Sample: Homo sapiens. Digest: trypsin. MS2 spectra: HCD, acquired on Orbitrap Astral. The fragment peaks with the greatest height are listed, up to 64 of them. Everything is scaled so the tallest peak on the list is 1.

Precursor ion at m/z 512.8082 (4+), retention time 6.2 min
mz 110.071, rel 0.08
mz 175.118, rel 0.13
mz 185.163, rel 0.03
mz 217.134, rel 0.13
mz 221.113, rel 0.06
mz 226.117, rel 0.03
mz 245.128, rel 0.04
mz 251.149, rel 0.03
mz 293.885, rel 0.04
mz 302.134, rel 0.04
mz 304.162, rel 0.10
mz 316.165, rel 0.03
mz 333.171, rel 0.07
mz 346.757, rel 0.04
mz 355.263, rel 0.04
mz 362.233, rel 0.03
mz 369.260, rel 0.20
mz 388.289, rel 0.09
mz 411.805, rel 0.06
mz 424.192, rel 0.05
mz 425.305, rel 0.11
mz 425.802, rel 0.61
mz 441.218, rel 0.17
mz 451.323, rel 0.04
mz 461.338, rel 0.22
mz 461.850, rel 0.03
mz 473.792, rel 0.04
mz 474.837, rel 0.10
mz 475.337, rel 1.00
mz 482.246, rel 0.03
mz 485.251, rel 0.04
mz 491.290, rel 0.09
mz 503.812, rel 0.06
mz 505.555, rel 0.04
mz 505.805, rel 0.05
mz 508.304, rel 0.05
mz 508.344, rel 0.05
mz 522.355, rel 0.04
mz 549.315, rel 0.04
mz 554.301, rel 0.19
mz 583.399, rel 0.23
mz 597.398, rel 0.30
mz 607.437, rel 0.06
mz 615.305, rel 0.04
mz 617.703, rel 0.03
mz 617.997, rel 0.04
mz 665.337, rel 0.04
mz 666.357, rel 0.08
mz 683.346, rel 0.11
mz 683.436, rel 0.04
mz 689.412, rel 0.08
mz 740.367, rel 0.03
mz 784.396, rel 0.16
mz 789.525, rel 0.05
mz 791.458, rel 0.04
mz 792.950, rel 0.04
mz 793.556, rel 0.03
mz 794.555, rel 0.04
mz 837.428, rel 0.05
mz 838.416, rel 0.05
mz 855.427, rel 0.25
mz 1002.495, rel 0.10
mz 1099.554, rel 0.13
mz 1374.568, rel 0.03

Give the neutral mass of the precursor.
First m/z − 1.00728, then × 4: 2047.204 Da.

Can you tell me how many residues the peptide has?
12 amino acid residues.

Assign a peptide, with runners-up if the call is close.
(+304.21)-K(+304.21)LVPFATELHER (secure)

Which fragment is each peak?
ion	m/z
H immonium	110.071
y1	175.118
int(PF-CO)	217.134
y3++	221.113
int(PF)	245.128
int(LH)	251.149
int(ATE)	302.134
y2	304.162
int(PFA)	316.165
y5-H2O++	333.171
b1++	369.260
y3-NH3	424.192
b2++	425.802
y3	441.218
b3++	475.337
precursor-H2O++++	508.304
y4	554.301
b5++	597.398
y5-H2O	665.337
y5	683.346
b7++	683.436
y6	784.396
y7-H2O	837.428
y7	855.427
y8	1002.495
y9	1099.554

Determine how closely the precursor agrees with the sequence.
The calculated m/z is 512.8092, so the error is -1.9 ppm.